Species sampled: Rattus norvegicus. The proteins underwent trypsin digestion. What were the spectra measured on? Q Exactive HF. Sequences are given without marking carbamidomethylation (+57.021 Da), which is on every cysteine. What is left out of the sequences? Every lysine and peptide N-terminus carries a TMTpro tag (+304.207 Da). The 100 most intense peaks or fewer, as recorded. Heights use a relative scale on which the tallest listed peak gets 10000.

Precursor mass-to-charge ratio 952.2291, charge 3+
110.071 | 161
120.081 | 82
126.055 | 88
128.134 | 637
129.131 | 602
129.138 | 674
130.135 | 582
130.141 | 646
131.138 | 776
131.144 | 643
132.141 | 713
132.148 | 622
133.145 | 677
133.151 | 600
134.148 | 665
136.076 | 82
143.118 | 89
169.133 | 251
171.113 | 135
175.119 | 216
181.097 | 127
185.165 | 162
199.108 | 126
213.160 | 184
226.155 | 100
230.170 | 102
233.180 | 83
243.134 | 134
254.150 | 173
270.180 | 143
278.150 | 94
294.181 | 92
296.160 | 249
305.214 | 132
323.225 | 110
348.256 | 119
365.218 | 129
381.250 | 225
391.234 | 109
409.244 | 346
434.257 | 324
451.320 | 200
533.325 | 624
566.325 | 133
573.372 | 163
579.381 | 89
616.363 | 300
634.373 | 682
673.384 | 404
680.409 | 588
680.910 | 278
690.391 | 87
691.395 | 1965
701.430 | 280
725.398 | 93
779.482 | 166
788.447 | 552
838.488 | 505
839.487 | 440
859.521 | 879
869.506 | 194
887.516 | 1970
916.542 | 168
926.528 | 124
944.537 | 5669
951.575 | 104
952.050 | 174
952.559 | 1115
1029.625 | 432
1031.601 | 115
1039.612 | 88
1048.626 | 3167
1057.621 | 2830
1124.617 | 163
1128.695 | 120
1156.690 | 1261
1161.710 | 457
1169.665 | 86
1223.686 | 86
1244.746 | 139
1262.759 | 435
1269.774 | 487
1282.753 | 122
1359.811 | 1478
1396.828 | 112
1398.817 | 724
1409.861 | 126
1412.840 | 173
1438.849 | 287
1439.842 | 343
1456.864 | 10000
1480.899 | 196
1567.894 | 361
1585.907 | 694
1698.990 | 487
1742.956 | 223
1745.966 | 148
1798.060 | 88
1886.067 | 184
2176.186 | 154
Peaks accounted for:
- 175.119: y1 +R
- 573.372: y5
- 701.430: y6 +Q
- 838.488: y7 +H
- 1048.626: y9 +PL
- 1161.710: y10 +L
- 1262.759: y11 +T
- 1359.811: y12 +P
- 680.409: y12(2+)
- 1456.864: y13 +P
- 1585.907: y14 +E
- 1698.990: y15 +L
- 1798.060: y16 +V
- 434.257: b1 +E
- 533.325: b2 +V
- 634.373: b3 +T
- 691.395: b4 +G
- 788.447: b5 +P
- 887.516: b6 +V
- 944.537: b7 +G
- 1057.621: b8 +L
- 1156.690: b9 +V
- 1269.774: b10 +L
- 1398.817: b11 +E
- 1031.601: y9-17
- 1244.746: y11-18
- 1438.849: y13-18
- 1439.842: y13-17
- 1567.894: y14-18
- 616.363: b3-18
- 673.384: b4-18
- 869.506: b6-18
- 926.528: b7-18
- 1039.612: b8-18
- 859.521: a6
- 916.542: a7
- 1029.625: a8
- 1128.695: a9
- 143.118: internal-GL-28
- 171.113: internal-GL
- 181.097: internal-PT-18
- 185.165: internal-LV-28
- 199.108: internal-PT
- 213.160: internal-LV
- 243.134: internal-LE
- 254.150: internal-GPV
- 270.180: internal-VGL
- 278.150: internal-PPT-18
- 296.160: internal-PPT
- 409.244: internal-PPTL
- 110.071: imm(H)
- 305.214: cleaved tag
- 128.134: reporter ion
- 129.131: reporter ion
- 129.138: reporter ion
- 130.135: reporter ion
- 130.141: reporter ion
- 131.138: reporter ion
- 131.144: reporter ion
- 132.141: reporter ion
- 132.148: reporter ion
- 133.145: reporter ion
- 133.151: reporter ion
- 134.148: reporter ion
- 680.910: y12(2+)+i
- 839.487: y7+i
Best hit: EVTGPVGLVLEPPTLPLHQALTLR, very strong
Mods: only the fixed ones; Elemental formula: C125[13C]7H221N31[15N]2O36; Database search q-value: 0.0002; Protein's organism: Rattus norvegicus; Order not fixed by the main ion series: P16-L17, A20-L23